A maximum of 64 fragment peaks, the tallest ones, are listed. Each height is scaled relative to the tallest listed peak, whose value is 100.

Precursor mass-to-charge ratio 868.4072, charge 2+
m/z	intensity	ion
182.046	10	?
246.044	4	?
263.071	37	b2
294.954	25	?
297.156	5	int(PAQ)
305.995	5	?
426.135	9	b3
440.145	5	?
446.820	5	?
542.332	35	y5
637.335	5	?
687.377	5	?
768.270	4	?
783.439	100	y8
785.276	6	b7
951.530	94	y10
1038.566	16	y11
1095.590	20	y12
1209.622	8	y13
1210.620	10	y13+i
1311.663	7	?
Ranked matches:
1. DM(+15.99)YTNGSPAPGSPAQVK - 0.99
Elemental formula: C73H114N20O27S | Calculated mass: 1734.7883 Da | Error: +6.6 ppm | Cleavages seen: 8 of 16 | From protein: 55 kDa erythrocyte membrane protein (MPP1, Q00013) | Residues: 46-62

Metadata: Biological source: Homo sapiens. Fragment ions were generated by HCD.